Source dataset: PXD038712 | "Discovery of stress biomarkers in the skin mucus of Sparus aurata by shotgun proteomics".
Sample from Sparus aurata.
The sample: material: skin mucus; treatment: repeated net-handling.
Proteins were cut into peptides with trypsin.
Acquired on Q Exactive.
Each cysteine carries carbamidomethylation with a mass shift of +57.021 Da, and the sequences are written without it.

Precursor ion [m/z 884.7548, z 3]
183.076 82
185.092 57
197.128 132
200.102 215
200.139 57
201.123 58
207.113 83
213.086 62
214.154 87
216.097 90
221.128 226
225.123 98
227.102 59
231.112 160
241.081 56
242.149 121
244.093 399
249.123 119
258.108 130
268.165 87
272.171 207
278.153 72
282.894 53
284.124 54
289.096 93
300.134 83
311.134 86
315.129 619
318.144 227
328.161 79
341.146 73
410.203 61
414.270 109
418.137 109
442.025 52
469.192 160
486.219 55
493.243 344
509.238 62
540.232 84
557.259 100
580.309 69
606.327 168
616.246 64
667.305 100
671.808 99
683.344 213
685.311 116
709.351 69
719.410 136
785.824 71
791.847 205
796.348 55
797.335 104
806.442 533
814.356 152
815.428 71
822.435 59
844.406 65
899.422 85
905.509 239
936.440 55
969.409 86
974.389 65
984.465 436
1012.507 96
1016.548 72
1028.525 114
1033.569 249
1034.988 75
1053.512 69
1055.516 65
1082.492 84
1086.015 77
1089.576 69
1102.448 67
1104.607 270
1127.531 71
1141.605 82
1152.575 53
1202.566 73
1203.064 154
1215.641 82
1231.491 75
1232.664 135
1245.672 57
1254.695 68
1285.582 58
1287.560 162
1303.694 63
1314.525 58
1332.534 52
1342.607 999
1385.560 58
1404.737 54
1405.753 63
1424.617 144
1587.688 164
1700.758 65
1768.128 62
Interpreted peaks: y2 +PR (272.17), y6 (683.34), y8 +SE (899.42), y9 +L (1012.51), y10 +D (1127.53), y11 +C (1287.56), y12 +H (1424.62), y13 +Y (1587.69), y14 +I (1700.76), y17²⁺ +PGI (984.47), y18²⁺ +T (1034.99), y21²⁺ +SFT (1202.57), b2 +FT (249.12), b6 (685.31), y13-NH3²⁺ (785.82), b2-H2O (231.11), b3-H2O (318.14), b6-H2O (667.31), b19-NH3²⁺ (1082.49), a2 (221.13), int PGI (268.17), int NAE (315.13), int EPN (341.15), y21²⁺ iso1 (1203.06)
Possible sequences:
- FTSFTTPGIIYHCDLSEPNAEPR - confident, 99%
Mods: only the fixed ones | Molecular formula: C118H174N30O38S | Explained intensity: 30% | Bonds covered: 12 of 22 | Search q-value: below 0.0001 | Neutral mass: 2651.243 Da | Order taken from the database: F1-T2, S3-T5, P7-I9, S16-E17, P18-E21, P22-R23